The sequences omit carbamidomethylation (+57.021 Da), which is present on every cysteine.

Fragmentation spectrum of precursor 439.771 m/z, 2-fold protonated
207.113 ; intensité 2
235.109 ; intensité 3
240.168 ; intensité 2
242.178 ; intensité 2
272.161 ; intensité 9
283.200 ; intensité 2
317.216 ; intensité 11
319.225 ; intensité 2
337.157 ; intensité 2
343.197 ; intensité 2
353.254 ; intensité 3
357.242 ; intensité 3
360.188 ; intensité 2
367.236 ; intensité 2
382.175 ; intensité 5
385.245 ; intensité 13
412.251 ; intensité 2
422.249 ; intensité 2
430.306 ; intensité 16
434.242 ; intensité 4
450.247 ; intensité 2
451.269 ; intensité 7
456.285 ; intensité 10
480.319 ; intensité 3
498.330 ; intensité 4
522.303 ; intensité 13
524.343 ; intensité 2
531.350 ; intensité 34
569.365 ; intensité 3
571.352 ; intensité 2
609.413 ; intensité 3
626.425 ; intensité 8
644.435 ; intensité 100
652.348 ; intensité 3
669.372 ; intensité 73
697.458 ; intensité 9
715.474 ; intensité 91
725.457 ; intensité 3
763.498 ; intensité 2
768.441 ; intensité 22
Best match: YALTLGIK (confidence 99%)
Modifications: none
Molecular formula: C42H71N9O11
Monoisotopic mass: 877.5273 Da
Share of listed intensity explained: 61%
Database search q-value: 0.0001
Measured neutral mass: 877.527 Da
Fragment assignments:
- 207.11: a2
- 235.11: b2
- 272.16: internal TLG
- 317.22: y3
- 385.25: internal LTLG
- 430.31: y4
- 531.35: y5
- 626.43: y6-H2O
- 644.44: y6
- 697.46: y7-H2O
- 715.47: y7

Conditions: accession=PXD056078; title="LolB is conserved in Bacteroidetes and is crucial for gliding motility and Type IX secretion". Sample species: Flavobacterium johnsoniae. Cleaved with trypsin. Instrument | timsTOF Pro.